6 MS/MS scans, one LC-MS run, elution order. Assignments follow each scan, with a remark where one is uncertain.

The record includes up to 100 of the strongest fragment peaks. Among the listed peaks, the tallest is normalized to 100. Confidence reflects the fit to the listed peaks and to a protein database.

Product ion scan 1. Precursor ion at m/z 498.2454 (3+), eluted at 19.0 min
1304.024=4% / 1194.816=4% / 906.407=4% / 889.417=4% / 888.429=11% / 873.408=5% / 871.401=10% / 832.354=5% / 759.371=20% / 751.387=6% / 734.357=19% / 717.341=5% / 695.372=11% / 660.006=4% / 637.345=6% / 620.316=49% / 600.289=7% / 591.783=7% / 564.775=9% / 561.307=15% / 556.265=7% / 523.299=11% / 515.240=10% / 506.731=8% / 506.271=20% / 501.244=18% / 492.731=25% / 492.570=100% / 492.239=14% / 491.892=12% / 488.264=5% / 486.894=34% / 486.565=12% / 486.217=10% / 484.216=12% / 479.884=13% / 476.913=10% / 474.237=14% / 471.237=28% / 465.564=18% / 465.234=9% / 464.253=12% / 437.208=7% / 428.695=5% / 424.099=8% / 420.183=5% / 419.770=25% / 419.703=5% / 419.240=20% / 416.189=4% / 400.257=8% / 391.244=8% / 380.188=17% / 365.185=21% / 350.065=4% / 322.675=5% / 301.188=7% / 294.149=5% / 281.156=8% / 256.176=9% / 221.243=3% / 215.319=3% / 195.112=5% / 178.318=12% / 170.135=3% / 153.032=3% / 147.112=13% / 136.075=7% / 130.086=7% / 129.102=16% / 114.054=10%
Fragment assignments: 147.112 = y1; 294.149 = y2; 365.185 = y3; 464.253 = y4; 561.307 = y5; 281.156 = y5 2+; 322.675 = y6 2+; 759.371 = y7; 380.188 = y7 2+; 873.408 = y8; 437.208 = y8 2+; 256.176 = b2; 419.240 = b3; 506.271 = b4; 620.316 = b5; 734.357 = b6; 515.240 = b9 2+; 564.775 = b10 2+; 600.289 = b11 2+; 129.102 = y1-H2O; 130.086 = y1-NH3; 301.188 = y3-CH4SO; 400.257 = y4-CH4SO; 695.372 = y7-CH4SO; 428.695 = y8-NH3 2+; 488.264 = b4-H2O; 832.354 = b7-NH3; 416.189 = b7-H2O 2+; 506.731 = b9-NH3 2+; 556.265 = b10-NH3 2+; 591.783 = b11-NH3 2+; 391.244 = a3; 476.913 = precursor-CH4SO 3+; 492.239 = precursor-H2O 3+; 492.570 = precursor-NH3 3+; 136.075 = imm. Y
Leading candidate: RVYSNNDT(-18.01)PVAM(+15.99)K - 75% or RVYSNND(-18.01)TPVAM(+15.99)K - 10%

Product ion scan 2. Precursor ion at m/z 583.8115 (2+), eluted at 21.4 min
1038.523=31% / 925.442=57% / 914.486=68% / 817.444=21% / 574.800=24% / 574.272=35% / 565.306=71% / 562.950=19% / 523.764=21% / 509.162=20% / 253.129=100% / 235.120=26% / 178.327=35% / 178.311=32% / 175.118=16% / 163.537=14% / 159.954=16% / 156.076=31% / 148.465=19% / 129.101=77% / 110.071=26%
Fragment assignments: 156.076 = y1; 253.129 = y2; 925.442 = y9; 1038.523 = y10; 914.486 = b9; 235.120 = y2-H2O; 574.800 = precursor-H2O 2+; 110.071 = imm. H
Leading candidate: KIDGTVTQAPH - 90%
Cleavages seen: 4 of 10
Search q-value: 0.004
Peptide ends: one end was not made by the enzyme
Order taken from the database: D3-A9

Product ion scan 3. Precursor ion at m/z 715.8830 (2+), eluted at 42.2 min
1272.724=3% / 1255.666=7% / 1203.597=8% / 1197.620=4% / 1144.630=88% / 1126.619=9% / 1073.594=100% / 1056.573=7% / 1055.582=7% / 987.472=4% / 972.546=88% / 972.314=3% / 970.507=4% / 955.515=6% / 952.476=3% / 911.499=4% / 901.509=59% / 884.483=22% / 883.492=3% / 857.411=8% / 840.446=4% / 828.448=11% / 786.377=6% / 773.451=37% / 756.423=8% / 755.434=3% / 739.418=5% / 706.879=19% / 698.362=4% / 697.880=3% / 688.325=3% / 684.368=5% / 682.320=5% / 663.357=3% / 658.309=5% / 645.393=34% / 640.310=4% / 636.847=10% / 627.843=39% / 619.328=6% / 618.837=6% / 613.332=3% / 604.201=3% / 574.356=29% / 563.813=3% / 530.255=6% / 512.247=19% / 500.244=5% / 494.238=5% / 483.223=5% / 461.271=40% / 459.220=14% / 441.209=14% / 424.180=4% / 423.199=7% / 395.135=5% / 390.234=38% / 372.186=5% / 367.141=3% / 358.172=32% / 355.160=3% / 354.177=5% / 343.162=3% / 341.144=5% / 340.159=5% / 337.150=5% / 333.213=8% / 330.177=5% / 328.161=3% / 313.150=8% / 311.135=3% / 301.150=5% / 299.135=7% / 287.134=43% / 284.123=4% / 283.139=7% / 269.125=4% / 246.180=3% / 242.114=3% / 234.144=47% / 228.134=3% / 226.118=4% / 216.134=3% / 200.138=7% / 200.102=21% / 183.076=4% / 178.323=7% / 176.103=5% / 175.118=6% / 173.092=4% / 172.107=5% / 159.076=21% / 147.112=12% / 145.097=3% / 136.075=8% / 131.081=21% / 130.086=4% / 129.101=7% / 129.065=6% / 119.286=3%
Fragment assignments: 147.112 = y1; 234.144 = y2; 333.213 = y3; 390.234 = y4; 461.271 = y5; 574.356 = y6; 645.393 = y7; 773.451 = y8; 901.509 = y9; 972.546 = y10; 1073.594 = y11; 1144.630 = y12; 636.847 = y13 2+; 159.076 = b2; 287.134 = b3; 358.172 = b4; 459.220 = b5; 530.255 = b6; 658.309 = b7; 786.377 = b8; 857.411 = b9; 1197.620 = b13; 129.101 = y1-H2O; 130.086 = y1-NH3; 216.134 = y2-H2O; 755.434 = y8-H2O; 756.423 = y8-NH3; 883.492 = y9-H2O; 884.483 = y9-NH3; 955.515 = y10-NH3; 1055.582 = y11-H2O; 1056.573 = y11-NH3; 1126.619 = y12-H2O; 563.813 = y12-H2O 2+; 1255.666 = y13-NH3; 627.843 = y13-H2O 2+; 663.357 = y14-H2O 2+; 269.125 = b3-H2O; 340.159 = b4-H2O; 341.144 = b4-NH3; 441.209 = b5-H2O; 512.247 = b6-H2O; 640.310 = b7-H2O; 952.476 = b10-H2O; 131.081 = a2; 330.177 = a4; 706.879 = precursor-H2O 2+; 129.065 = internal-AG; 145.097 = internal-AT-CO; 172.107 = internal-AQ-CO; 173.092 = internal-AT; 200.102 = internal-AQ; 228.134 = internal-AGV; 283.139 = internal-QAT-H2O; 301.150 = internal-QAT; 328.161 = internal-AQQ; 372.186 = internal-AQAT
Leading candidate: SAQATAQQALAGVSK - 99%
Cleavages seen: 13 of 14
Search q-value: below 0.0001
Peptide ends: one end was not made by the enzyme
Order taken from the database: S1-A2

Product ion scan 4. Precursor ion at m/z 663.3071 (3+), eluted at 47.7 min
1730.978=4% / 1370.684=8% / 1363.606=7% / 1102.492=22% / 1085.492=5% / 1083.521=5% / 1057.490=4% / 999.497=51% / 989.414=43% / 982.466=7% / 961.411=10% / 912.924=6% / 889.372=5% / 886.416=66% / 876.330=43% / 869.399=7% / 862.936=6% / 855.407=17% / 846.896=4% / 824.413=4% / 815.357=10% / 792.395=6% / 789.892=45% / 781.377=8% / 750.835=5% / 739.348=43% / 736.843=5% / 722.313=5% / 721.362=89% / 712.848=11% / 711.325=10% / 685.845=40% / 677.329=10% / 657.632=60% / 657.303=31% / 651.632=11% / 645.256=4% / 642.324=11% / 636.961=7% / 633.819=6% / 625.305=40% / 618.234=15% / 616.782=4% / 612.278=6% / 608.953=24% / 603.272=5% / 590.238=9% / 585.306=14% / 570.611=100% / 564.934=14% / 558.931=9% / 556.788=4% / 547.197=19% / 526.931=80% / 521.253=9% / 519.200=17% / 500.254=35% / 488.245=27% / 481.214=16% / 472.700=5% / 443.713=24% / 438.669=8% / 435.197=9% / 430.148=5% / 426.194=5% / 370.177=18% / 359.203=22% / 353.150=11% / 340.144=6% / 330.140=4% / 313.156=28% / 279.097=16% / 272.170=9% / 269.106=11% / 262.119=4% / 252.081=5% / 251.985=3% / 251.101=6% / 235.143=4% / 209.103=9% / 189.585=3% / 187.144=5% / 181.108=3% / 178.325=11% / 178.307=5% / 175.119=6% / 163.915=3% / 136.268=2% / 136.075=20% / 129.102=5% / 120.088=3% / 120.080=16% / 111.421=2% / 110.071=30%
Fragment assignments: 175.119 = y1; 272.170 = y2; 359.203 = y3; 488.245 = y4; 625.305 = y5; 313.156 = y5 2+; 739.348 = y6; 370.177 = y6 2+; 886.416 = y7; 443.713 = y7 2+; 999.497 = y8; 500.254 = y8 2+; 585.306 = y10 2+; 642.324 = y11 2+; 1370.684 = y12; 685.845 = y12 2+; 721.362 = y13 2+; 789.892 = y14 2+; 526.931 = y14 3+; 855.407 = y15 2+; 570.611 = y15 3+; 912.924 = y16 2+; 608.953 = y16 3+; 279.097 = b2; 547.197 = b4; 618.234 = b5; 876.330 = b8; 438.669 = b8 2+; 989.414 = b9; 1102.492 = b10; 1363.606 = b12; 750.835 = b13 2+; 815.357 = b14 2+; 722.313 = y6-NH3; 869.399 = y7-NH3; 435.197 = y7-NH3 2+; 982.466 = y8-NH3; 633.819 = y11-NH3 2+; 677.329 = y12-NH3 2+; 712.848 = y13-NH3 2+; 781.377 = y14-NH3 2+; 846.896 = y15-NH3 2+; 251.101 = a2; 519.200 = a4; 590.238 = a5; 657.303 = precursor-H2O 3+; 657.632 = precursor-NH3 3+; 181.108 = internal-HA-CO; 209.103 = internal-HA; 262.119 = internal-FN; 269.106 = internal-MH; 330.140 = internal-ASNG; 340.144 = internal-MHA; 110.071 = imm. H; 120.080 = imm. F; 136.075 = imm. Y
Leading candidate: YDMHASNGILFNHESPR - 99%
Cleavages seen: 16 of 16
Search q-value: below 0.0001
Peptide ends: one end was not made by the enzyme
Order taken from the database: none

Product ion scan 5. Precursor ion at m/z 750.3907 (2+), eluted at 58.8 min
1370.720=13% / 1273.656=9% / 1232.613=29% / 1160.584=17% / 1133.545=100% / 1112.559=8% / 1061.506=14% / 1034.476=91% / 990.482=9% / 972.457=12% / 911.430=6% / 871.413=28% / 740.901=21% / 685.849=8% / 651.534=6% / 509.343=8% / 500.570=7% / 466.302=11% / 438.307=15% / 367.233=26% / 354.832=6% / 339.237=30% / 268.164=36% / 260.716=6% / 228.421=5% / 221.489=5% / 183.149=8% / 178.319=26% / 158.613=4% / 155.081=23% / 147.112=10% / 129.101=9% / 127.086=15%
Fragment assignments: 147.112 = y1; 871.413 = y8; 1034.476 = y9; 1133.545 = y10; 1232.613 = y11; 155.081 = b2; 268.164 = b3; 367.233 = b4; 466.302 = b5; 129.101 = y1-H2O; 127.086 = a2; 339.237 = a4; 438.307 = a5
Leading candidate: GPLVVYNEDN(-17.03)GIVK - 20% or GPLVVYN(-17.03)EDNGIVK - 20%

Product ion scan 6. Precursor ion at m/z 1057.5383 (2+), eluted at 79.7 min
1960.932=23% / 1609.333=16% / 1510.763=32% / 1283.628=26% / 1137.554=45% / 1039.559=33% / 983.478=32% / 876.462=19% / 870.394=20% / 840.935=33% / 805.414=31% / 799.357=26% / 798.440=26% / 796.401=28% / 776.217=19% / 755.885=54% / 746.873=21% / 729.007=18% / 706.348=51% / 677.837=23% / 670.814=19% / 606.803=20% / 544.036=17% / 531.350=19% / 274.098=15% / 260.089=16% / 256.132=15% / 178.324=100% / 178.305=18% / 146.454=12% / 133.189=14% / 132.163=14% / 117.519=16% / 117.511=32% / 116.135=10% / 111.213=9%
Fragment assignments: 799.357 = b8; 870.394 = b9; 983.478 = b10; 606.803 = b13 2+; 1283.628 = b14; 677.837 = b15 2+; 706.348 = b16 2+; 1510.763 = b17; 755.885 = b17 2+; 805.414 = b18 2+; 840.935 = b19 2+; 876.462 = b20 2+; 1137.554 = b12-H2O; 746.873 = b17-H2O 2+; 796.401 = b18-H2O 2+
Leading candidate: STTHTAAEALTAGAAGVVAAATTA - 90%
Cleavages seen: 11 of 23
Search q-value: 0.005
Peptide ends: one end was not made by the enzyme
Order taken from the database: S1-E8, T11-G13, A21-A24

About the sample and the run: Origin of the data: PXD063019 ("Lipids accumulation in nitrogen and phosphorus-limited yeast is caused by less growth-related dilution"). The study's record names Yarrowia lipolytica and Rhodotorula toruloides. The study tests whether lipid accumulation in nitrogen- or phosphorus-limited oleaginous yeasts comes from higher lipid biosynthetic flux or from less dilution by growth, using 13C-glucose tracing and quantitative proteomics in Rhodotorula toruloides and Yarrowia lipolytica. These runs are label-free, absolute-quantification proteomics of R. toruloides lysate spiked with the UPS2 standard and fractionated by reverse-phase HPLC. Recorded for this sample: strain: IFO0880; material: cells; method: label-free data-dependent acquisition, Orbitrap Fusion Lumos. Protease for the digest: trypsin. Fragmentation method: HCD.